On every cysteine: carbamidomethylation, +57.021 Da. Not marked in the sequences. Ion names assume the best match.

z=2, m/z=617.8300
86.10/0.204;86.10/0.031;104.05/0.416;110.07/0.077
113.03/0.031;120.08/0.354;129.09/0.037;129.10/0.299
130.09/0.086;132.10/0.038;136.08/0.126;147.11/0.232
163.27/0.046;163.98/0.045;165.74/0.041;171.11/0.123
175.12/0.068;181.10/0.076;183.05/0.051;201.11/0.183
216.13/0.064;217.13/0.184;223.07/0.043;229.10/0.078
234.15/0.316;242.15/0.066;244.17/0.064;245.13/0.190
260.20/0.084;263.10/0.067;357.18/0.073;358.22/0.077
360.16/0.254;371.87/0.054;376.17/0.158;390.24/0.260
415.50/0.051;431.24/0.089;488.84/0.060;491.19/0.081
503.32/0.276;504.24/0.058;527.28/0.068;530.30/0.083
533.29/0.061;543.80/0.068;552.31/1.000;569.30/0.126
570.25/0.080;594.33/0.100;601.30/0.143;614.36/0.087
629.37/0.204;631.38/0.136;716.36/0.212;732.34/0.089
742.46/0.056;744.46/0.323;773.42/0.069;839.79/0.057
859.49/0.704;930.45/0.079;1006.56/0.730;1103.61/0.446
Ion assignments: y1 +K (147.11), y2 +S (234.15), y4 +GV (390.24), y5 +I (503.32), y6 +Q (631.38), y7 +L (744.46), y8 +D (859.49), y9 +F (1006.56), y10 +P (1103.61), y10++ (552.31), b2 +MP (229.10), b3 +F (376.17), b4 +D (491.19), b6 +LQ (732.34), y1-H2O (129.10), y1-NH3 (130.09), y2-H2O (216.13), y6-NH3 (614.36), y10-NH3++ (543.80), a2 (201.11), int(IG) (171.11), int(PF-CO) (217.13), int(LQ) (242.15), int(PF) (245.13), int(FD) (263.10), int(DLQ) (357.18), int(PFD) (360.16), int(FDLQ) (504.24), int(PFDLQ) (601.30), imm L/I (86.10), imm M (104.05), imm F (120.08)
Assignment: MPFDLQIGVSK
Certainty: 99%
Modifications: none
Calculated mass: 1233.6427 Da
Intensity explained: 76%
Bond coverage: 9 of 10
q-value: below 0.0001
Measured neutral mass: 1233.645 Da
Order not fixed by the main ion series: G8-V9

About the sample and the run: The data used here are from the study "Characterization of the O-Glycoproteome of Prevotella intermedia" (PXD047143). Organism of origin: Prevotella intermedia ATCC 25611 = DSM 20706. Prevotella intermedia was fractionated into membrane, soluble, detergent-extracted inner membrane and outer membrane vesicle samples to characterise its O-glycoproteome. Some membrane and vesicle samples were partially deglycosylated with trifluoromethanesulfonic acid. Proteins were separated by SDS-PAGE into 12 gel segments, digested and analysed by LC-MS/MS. Conditions of this sample: strain: ATCC 25611. Proteins were subjected to digestion with trypsin. Spectrometer: Orbitrap Fusion Lumos.